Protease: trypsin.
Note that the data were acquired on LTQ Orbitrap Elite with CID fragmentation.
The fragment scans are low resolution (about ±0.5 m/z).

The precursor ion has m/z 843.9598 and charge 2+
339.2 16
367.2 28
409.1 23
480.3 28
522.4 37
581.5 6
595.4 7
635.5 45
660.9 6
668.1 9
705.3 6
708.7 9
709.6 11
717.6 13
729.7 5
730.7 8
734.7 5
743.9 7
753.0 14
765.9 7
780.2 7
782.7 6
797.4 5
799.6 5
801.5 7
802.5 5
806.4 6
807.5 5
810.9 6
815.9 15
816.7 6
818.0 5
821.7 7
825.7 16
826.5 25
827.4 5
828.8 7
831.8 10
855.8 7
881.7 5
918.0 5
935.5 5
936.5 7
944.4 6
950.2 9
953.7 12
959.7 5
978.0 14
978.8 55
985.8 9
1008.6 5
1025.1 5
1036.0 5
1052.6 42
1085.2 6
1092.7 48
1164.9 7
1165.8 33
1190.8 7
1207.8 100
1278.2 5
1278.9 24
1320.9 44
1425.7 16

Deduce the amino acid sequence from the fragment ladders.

The precursor appears at m/z 843.9598 with charge 2+; its neutral mass is 1685.905 Da.

The y ladder begins at 19.018 (water plus a proton) and is read from the C-terminus:
y(n) 409.1: +390.1 = residues left unassigned
y(n) 522.4: +113.3 = L/I
y(n) 635.5: +113.1 = L/I
y(n) 734.7: +99.2 = V
y(n) 881.7: +147.0 = F
y(n) 978.8: +97.1 = P
y(n) 1092.7: +113.9 = N
y(n) 1207.8: +115.1 = D
y(n) 1320.9: +113.1 = L/I
Taking the last y ion from MH+ leaves 366.0 = residues left unassigned

b ladder, read from the N-terminal end, beginning with a proton (1.007):
b(n) 367.2: +366.2 = residues left unassigned
b(n) 480.3: +113.1 = L/I
b(n) 595.4: +115.1 = D
b(n) 709.6: +114.2 = N
b(n) 806.4: +96.8 = P
b(n) 953.7: +147.3 = F
b(n) 1052.6: +98.9 = V
b(n) 1165.8: +113.2 = L/I
b(n) 1278.9: +113.1 = L/I
b(n) 1425.7: +146.8 = F
The whole peptide (MH+ - H2O) lies 243.2 above the last b ion, matching a gap that fits D + K/Q, or E + N, or G + W, or R + S (order open)

These singly charged ions give only part of the sequence: (366.2 Da)LDNPFVLLF(243.2 Da). Each L may be isoleucine.

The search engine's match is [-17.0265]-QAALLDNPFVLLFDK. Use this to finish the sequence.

366.2: [-17.0265]-QAAL, 366.190 by calculation
243.2: DK, 243.122 by calculation
Peptide mass: 1685.903 Da (calculated).

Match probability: 0.99
Fragment annotation:
339.2: a4
367.2: b4
409.1: y3
480.3: b5
522.4: y4
595.4: b6
635.5: y5
660.9: y11^2
708.7: y12-H2O^2
709.6: b7
717.6: y12^2 or y6-NH3
734.7: y6
753.0: y13^2
806.4: b8
881.7: y7
935.5: b9-H2O
936.5: b9-NH3
953.7: b9
978.8: y8
1052.6: b10
1092.7: y9
1165.8: b11
1190.8: y10-NH3
1207.8: y10
1278.9: b12
1320.9: y11
1425.7: b13